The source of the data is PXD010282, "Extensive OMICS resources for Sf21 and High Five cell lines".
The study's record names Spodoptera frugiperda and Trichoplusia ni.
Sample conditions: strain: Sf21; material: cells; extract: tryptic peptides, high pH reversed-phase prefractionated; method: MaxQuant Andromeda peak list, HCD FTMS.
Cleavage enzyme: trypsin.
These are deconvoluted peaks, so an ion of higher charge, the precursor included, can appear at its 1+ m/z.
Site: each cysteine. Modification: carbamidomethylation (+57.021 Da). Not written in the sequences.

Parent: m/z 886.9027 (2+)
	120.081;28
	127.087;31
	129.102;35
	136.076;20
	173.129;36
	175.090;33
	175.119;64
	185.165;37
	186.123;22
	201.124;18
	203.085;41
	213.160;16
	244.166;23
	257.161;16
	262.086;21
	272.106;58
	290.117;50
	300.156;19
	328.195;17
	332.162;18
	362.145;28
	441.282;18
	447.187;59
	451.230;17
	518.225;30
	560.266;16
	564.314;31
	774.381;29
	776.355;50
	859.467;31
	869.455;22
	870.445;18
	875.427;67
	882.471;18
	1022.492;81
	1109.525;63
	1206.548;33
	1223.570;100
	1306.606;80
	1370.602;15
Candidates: {"AMSIM(ox)NSFVN(-nh3)DIFER": "75%", "anything else": "25%"}
Measured neutral mass: 1771.791 Da
What each peak is: 175.119: y1; 451.230: y3; 564.314: y4; 776.355: y6; 875.427: y7; 1022.492: y8; 1109.525: y9; 1223.570: y10; 1370.602: y11; 203.085: b2; 290.117: b3; 1206.548: y10-NH3; 1306.606: y11-CH4SO; 272.106: b3-H2O; 175.090: a2; 173.129: internal SI-CO; 201.124: internal SI; 262.086: internal M(ox)N; 332.162: internal MSI; 120.081: imm. F